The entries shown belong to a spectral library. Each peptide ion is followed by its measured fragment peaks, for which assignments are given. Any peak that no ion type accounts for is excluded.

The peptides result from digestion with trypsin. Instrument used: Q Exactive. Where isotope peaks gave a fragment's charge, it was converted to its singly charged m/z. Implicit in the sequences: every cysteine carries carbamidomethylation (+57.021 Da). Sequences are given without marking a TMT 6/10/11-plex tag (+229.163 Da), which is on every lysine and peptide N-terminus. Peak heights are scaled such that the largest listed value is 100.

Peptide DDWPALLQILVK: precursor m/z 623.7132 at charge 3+
159.092	15	W immonium
169.097	4	internal PA
199.181	9	internal LL-CO
214.155	4	internal LQ-CO
227.175	3	internal LL
230.170	79	tag ion
242.150	14	internal LQ
345.198	4	b1
355.234	3	internal LLQ
376.276	100	y1
460.224	35	b2
475.344	57	y2
588.428	35	y3
646.303	46	b3
701.512	12	y4
743.356	17	b4
786.397	6	a5
814.392	79	b5
927.476	46	b6
1040.560	6	b7
P(correct): 99%